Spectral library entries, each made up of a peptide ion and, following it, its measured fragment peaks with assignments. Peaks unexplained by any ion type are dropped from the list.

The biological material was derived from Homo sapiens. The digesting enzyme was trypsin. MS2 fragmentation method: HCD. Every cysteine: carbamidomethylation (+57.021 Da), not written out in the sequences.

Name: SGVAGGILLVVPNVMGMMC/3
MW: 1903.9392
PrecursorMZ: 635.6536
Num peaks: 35
104.053 22 imm M
133.043 19 imm C(cam)
145.061 2 b2
179.048 100 y1
189.069 3 internal MG
212.103 23 internal PN
228.133 2 internal GVA
244.129 12 b3
299.172 2 internal AGGI
310.088 33 y2
311.171 30 internal VPN
315.166 4 b4
320.109 7 internal MGM
341.218 2 internal GGIL
410.236 2 internal VVPN
411.197 3 b6-H2O
429.209 4 b6
442.211 6 internal PNVM
498.149 2 y4
499.232 9 internal PNVMG
514.297 7 a7
524.281 5 b7-H2O
542.292 12 b7
627.384 5 a8
629.188 4 y5
630.274 12 internal PNVMGM
637.365 6 b8-H2O
655.376 17 b8
740.465 4 a9
750.448 6 b9-H2O
768.461 18 b9
867.529 15 b10
939.355 9 y8
966.595 12 b11
1177.691 4 b13
Probability: 0.99

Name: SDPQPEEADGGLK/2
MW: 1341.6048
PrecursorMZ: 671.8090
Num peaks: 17
129.102 11 y1-H2O
130.086 3 y1-NH3
147.113 9 y1
175.071 3 a2
203.066 6 b2
374.240 7 y4
458.224 7 y9++
525.229 12 b5
560.302 6 y6
562.265 5 y11-NH3++
570.780 19 y11++
689.345 3 y7
818.390 3 y8
897.432 4 y9-H2O
915.438 100 y9
1026.467 5 y10-NH3
1140.550 3 y11
Probability: 0.99

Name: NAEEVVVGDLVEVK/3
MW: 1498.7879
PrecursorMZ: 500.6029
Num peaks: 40
102.055 10 imm E
129.102 35 y1-H2O
130.086 15 y1-NH3
147.113 26 y1
157.097 8 internal VG
158.092 12 a2
173.055 6 internal GD
185.165 6 internal LV-CO
186.087 31 b2
201.087 7 internal AE
201.123 19 internal EV-CO
213.160 6 internal LV
229.118 22 internal EV
246.181 34 y2
259.092 15 internal EE
272.124 11 internal VGD
286.139 18 internal GDL
298.102 6 b3-NH3
315.129 21 b3
328.186 8 internal EVV
330.129 9 internal AEE
340.150 7 internal EEV-H2O
357.213 32 y3-H2O
358.161 16 internal EEV
375.224 22 y3
385.208 13 internal VGDL
427.146 8 b4-NH3
444.171 62 b4
457.231 6 internal EEVV
474.292 29 y4
515.246 14 a5
525.228 8 b5-H2O
526.213 15 b5-NH3
543.240 56 b5
587.378 25 y5
625.277 8 b6-NH3
642.308 19 b6
702.403 21 y6
759.423 100 y7
858.491 35 y8
Probability: 0.99

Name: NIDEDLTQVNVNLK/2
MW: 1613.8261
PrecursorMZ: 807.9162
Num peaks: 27
101.071 5 imm Q
129.102 23 y1-H2O
130.086 6 y1-NH3
147.112 12 y1
197.128 5 internal LT-H2O
200.139 100 a2
201.124 18 internal ID-CO
215.139 7 internal LT
228.134 36 b2
229.118 8 internal ID
245.076 9 internal DE
260.196 5 y2
343.160 11 b3
360.102 8 internal DED
374.240 20 y3
473.309 7 y4
587.227 11 b5
587.350 21 y5
686.420 19 y6
801.367 6 b7
814.479 12 y7
915.524 32 y8
1028.620 11 y9
1143.635 15 y10
1241.610 8 b11
1272.691 10 y11
1387.707 37 y12
Probability: 0.99